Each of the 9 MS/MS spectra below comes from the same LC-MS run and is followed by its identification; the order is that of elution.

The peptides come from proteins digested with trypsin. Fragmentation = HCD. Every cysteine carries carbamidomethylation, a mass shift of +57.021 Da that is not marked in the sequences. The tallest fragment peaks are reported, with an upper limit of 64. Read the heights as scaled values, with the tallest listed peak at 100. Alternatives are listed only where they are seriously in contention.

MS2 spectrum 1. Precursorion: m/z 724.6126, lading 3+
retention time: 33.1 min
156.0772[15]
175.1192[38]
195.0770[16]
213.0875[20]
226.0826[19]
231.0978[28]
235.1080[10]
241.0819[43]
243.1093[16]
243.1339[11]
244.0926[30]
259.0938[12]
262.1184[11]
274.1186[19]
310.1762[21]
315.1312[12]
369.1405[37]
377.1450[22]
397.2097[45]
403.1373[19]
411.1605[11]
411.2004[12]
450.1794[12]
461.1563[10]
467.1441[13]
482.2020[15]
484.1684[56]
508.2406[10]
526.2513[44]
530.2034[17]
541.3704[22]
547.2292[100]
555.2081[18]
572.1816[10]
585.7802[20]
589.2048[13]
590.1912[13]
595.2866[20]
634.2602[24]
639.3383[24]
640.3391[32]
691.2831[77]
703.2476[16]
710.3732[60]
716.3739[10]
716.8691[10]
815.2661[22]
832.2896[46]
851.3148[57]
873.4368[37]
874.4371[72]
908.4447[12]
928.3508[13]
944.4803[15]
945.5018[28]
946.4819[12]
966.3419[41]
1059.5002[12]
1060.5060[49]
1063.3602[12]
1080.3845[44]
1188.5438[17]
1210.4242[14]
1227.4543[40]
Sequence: NQCGENEIFNDCGSPCDR, probability 0.99
Peaks accounted for: 175.12 = y1+; 226.08 = b2-NH3+; 243.11 = b2+; 243.13 = internal EI; 244.09 = internal EN; 262.12 = internal FN; 274.12 = y4++; 377.15 = internal FND; 403.14 = b3+; 450.18 = y3+; 530.20 = y4-NH3+; 547.23 = y4+; 572.18 = b5-NH3+; 589.20 = b5+; 634.26 = y5+; 691.28 = y6+; 703.25 = b6+; 815.27 = b7-NH3+; 832.29 = b7+; 851.31 = y7+; 928.35 = b8-NH3+; 966.34 = y8+; 1063.36 = y9-NH3+; 1080.38 = y9+; 1210.42 = y10-NH3+; 1227.45 = y10+
Likely co-fragmented peptide: EEQDAYAIESYK (2+, m/z 723.33): 259.09 = b2+; 310.18 = y2+; 397.21 = y3+; 526.25 = y4+; 639.34 = y5+; 710.37 = y6+; 873.44 = y7+; 1059.50 = y9+

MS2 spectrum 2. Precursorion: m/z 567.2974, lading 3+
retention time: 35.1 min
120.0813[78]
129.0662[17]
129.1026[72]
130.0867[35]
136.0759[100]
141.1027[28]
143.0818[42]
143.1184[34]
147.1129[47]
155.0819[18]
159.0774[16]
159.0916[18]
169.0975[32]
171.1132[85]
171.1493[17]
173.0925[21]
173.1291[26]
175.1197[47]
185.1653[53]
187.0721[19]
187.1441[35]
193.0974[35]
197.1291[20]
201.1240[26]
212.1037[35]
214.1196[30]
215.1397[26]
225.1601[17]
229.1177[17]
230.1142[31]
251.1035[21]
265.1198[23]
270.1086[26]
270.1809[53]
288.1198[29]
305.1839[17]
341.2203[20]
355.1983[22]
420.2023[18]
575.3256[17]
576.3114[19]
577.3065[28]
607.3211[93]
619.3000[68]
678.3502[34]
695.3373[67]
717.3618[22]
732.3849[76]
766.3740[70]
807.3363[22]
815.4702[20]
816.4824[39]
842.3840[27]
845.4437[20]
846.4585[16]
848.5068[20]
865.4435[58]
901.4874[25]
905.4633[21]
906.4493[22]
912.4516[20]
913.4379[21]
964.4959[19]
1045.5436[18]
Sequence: GSTQIPASLQQHFSAK, probability 0.90
Peaks accounted for: 120.08 = imm F; 129.10 = y1-H2O+; 130.09 = y1-NH3+; 147.11 = y1+; 201.12 = y2-NH3+; 305.18 = y3+; 607.32 = y11++; 717.36 = y6+; 1045.54 = y9+

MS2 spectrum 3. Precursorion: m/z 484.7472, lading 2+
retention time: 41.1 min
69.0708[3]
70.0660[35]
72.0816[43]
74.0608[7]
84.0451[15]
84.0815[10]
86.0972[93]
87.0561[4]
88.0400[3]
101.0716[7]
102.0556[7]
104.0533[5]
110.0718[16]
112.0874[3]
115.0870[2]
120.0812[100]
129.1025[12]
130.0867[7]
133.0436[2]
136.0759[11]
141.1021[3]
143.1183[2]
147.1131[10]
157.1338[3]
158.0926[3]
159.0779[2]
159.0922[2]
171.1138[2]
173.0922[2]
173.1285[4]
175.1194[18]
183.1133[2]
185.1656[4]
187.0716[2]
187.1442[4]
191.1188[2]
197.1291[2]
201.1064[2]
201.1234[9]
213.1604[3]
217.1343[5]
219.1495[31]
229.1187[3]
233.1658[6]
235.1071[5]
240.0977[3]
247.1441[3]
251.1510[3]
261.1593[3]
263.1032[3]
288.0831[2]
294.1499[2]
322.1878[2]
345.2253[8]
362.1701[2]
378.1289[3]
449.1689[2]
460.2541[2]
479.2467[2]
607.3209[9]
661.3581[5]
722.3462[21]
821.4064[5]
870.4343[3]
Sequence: FVDFDAVR, probability 0.99
Peaks accounted for: 72.08 = imm V; 88.04 = imm D; 112.09 = imm R-NH3; 120.08 = imm F; 143.12 = internal AV-CO; 158.09 = y1-NH3+; 159.08 = internal DA-CO; 171.11 = internal AV; 175.12 = y1+; 187.07 = internal DA; 219.15 = a2+; 235.11 = internal DF-CO; 247.14 = b2+; 263.10 = internal DF; 345.23 = y3+; 362.17 = b3+; 378.13 = internal DFD; 449.17 = internal DFDA; 460.25 = y4+; 607.32 = y5+; 722.35 = y6+; 821.41 = y7+

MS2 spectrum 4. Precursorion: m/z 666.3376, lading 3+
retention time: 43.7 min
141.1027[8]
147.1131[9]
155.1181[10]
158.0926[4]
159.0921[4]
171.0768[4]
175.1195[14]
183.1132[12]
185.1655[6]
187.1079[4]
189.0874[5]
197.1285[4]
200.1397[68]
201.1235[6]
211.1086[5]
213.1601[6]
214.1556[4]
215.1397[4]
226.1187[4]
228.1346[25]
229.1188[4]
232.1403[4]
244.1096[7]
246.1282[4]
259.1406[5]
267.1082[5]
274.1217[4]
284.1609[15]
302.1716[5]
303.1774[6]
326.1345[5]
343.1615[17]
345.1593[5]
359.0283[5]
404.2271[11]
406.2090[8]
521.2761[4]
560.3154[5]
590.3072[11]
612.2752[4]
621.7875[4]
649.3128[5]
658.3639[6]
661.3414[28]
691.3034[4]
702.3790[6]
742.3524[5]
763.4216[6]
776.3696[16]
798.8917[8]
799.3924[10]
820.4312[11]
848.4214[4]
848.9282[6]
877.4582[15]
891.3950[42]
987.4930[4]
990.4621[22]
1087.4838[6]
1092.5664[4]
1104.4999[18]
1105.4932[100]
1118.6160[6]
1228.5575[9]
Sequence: STLVLLEHPDNAADCTIK, probability 0.90
Peaks accounted for: 147.11 = y1+; 171.08 = b2-H2O+; 189.09 = b2+; 284.16 = b3-H2O+; 302.17 = b3+; 521.28 = y4+; 612.28 = y11-H2O++; 742.35 = y13++; 798.89 = y14++; 799.39 = y14++ isotope; 848.42 = y15++; 848.93 = y15++ isotope; 1087.48 = y10-NH3+; 1104.50 = y10+

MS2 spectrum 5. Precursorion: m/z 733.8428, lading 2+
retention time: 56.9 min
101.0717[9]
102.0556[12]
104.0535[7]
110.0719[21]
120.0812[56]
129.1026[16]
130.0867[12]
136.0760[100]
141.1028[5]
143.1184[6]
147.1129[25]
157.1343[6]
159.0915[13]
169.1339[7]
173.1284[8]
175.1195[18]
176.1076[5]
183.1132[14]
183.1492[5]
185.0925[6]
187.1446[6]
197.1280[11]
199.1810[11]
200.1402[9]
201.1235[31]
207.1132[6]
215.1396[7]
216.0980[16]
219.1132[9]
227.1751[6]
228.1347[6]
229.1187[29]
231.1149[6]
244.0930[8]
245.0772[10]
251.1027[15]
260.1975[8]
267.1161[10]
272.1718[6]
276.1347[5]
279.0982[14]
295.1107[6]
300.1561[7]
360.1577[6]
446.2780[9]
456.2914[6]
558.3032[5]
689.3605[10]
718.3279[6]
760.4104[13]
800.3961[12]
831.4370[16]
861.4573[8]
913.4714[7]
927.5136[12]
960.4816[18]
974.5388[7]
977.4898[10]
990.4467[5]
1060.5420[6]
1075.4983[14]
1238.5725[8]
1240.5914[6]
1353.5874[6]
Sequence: LDYDEAANEWLK, probability 0.99
Peaks accounted for: 102.06 = imm E; 129.10 = y1-H2O+; 130.09 = y1-NH3+; 136.08 = imm Y; 147.11 = y1+; 159.09 = imm W; 201.12 = a2+; 216.10 = internal NE-CO; 229.12 = b2+; 244.09 = internal NE; 245.08 = internal DE; 251.10 = internal DY-CO; 260.20 = y2+; 279.10 = internal DY; 446.28 = y3+; 689.36 = y5+; 831.44 = y7+; 960.48 = y8+; 1075.50 = y9+; 1238.57 = y10+; 1353.59 = y11+

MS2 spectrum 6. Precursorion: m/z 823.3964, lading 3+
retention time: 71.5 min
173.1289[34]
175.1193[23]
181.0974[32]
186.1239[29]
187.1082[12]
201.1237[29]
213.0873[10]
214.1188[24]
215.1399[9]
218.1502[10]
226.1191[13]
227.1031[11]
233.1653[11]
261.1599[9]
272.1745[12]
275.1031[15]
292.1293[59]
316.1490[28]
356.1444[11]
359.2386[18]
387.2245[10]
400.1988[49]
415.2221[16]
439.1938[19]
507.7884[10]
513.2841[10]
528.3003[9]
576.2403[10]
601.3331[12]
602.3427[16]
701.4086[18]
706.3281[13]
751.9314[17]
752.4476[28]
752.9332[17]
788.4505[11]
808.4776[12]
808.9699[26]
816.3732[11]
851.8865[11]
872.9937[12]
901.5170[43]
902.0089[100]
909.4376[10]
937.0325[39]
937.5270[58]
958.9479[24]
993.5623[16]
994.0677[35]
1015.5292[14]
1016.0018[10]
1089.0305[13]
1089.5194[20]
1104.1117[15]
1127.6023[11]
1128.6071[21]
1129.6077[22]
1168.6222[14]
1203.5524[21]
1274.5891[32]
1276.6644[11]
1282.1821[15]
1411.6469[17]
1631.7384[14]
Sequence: YQFITLAGYHANSYSMFDLAR, probability 0.99
Peaks accounted for: 175.12 = y1+; 275.10 = b2-NH3+; 292.13 = b2+; 359.24 = y3+; 439.19 = b3+; 706.33 = y12++; 816.37 = y14++; 851.89 = y15++; 958.95 = y17++; 1089.03 = y19++; 1089.52 = y9+; 1203.55 = y10+; 1274.59 = y11+; 1411.65 = y12+; 1631.74 = y14+

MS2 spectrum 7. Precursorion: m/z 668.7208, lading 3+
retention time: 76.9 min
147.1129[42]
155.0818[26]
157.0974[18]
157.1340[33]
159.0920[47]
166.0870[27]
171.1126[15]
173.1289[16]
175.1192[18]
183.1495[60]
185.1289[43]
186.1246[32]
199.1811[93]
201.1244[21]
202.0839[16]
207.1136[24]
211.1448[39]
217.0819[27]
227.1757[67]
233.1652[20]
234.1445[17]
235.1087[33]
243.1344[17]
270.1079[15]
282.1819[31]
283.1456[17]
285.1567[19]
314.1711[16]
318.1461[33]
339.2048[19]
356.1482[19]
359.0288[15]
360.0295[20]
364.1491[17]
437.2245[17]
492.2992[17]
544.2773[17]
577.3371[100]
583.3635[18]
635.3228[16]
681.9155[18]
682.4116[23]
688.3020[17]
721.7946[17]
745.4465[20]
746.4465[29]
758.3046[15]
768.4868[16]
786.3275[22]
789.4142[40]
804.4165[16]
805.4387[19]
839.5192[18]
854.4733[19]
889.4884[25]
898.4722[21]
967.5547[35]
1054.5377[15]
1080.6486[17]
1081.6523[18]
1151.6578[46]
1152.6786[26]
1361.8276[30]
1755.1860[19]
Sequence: ILASEEPIAIEAALHVLSK, probability 0.90
Peaks accounted for: 147.11 = y1+; 199.18 = a2+; 227.18 = b2+; 234.14 = y2+; 282.18 = internal PIA; 314.17 = internal AIE; 356.15 = internal EEP; 583.36 = y5+; 889.49 = y17++; 967.55 = y9+; 1080.65 = y10+; 1081.65 = y10+ isotope; 1151.66 = y11+; 1361.83 = y13+

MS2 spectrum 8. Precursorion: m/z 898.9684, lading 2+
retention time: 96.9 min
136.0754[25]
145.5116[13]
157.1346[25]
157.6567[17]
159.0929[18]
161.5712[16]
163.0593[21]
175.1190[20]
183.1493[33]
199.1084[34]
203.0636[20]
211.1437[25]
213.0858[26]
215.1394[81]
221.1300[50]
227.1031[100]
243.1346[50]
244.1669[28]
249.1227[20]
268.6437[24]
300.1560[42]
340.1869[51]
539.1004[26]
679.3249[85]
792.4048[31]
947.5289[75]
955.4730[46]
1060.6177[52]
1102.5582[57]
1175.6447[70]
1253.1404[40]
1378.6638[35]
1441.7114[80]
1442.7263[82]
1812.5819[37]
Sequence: ELIPELFYLPEMFR, probability 0.99
Peaks accounted for: 136.08 = imm Y; 175.12 = y1+; 215.14 = a2+; 243.13 = b2+; 340.19 = internal IPE; 679.32 = y5+; 792.40 = y6+; 955.47 = y7+; 1441.71 = y11+; 1442.73 = y11+ isotope

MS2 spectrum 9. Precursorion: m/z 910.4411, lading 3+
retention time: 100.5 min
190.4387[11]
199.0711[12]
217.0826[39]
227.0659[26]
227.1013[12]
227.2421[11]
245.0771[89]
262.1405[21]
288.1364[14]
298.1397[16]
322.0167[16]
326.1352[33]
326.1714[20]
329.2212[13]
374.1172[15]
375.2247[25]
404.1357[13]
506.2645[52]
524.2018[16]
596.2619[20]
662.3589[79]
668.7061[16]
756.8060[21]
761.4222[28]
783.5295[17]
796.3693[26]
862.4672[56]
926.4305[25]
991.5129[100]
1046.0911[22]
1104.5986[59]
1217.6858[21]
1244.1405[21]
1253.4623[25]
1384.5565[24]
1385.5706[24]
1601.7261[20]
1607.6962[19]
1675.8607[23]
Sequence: EDVDEESIHCGLQLIETVGVMLDK, probability 0.99
Peaks accounted for: 217.08 = a2+; 227.07 = b2-H2O+; 245.08 = b2+; 262.14 = y2+; 288.14 = internal GVM; 326.14 = b3-H2O+; 374.12 = internal DEE; 375.22 = y3+; 506.26 = y4+; 662.36 = y6+; 756.81 = b13++; 761.42 = y7+; 862.47 = y8+; 991.51 = y9+; 1104.60 = y10+; 1217.69 = y11+; 1253.46 = b11-H2O+; 1384.56 = b12+; 1385.57 = b12+ isotope; 1607.70 = b14-H2O+; 1675.86 = y15+